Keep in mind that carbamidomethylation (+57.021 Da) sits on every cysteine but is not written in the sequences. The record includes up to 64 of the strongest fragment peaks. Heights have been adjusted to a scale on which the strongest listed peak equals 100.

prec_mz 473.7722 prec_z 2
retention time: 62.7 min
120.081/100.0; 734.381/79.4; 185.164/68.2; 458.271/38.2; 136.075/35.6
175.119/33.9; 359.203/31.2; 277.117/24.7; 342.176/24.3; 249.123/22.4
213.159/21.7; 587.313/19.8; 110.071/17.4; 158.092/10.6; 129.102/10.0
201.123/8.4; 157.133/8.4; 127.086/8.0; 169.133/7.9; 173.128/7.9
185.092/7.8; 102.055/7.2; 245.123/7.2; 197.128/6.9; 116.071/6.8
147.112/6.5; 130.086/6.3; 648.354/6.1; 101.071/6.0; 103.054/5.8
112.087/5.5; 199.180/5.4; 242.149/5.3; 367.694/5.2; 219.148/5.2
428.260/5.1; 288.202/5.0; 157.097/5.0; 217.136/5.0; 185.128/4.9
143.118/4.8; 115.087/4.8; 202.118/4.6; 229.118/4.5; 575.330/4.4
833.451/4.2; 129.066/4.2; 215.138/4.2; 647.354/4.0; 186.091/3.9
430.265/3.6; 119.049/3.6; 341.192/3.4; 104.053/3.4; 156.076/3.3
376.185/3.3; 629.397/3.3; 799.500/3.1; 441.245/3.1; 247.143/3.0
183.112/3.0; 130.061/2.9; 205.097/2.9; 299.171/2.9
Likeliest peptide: LVFEVPSR
Reliability: 99%
Modifications: none
Calculated monoisotopic mass: 945.5284 Da
Intensity explained: 72%
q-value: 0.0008
Source protein: Alpha-mannosidase (Bma-aman-2, A0A4E9FQD4)
Location: 1040-1047
Taxon: Brugia malayi
Observed mass: 945.530 Da
Residues the ladder does not order: P6-S7
Interpreted peaks: 102.055 -> Imm-E | 112.087 -> Imm-R-NH3 | 120.081 -> Imm-F | 157.097 -> internal-PS-CO | 158.092 -> y1-NH3 | 169.133 -> internal-VP-CO | 175.119 -> y1 | 185.092 -> internal-PS | 185.164 -> a2 | 197.128 -> internal-VP | 201.123 -> internal-EV-CO | 213.159 -> b2 | 219.148 -> internal-VF-CO | 229.118 -> internal-EV | 245.123 -> y2-NH3 | 247.143 -> internal-VF | 249.123 -> internal-FE-CO | 277.117 -> internal-FE | 341.192 -> y3-H2O | 342.176 -> y3-NH3 | 359.203 -> y3 | 367.694 -> y6^2 | 376.185 -> internal-VFE | 441.245 -> y4-NH3 | 458.271 -> y4 | 587.313 -> y5 | 734.381 -> y6 | 833.451 -> y7

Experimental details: The origin of the sample is Brugia malayi. Sample details: material: microfilariae; time: microfilariae; treatment: PNGase F deglycosylation in 18O water; extract: total tryptic peptides (no enrichment). Digest: trypsin. Precursors were fragmented using HCD; instrument: Q Exactive.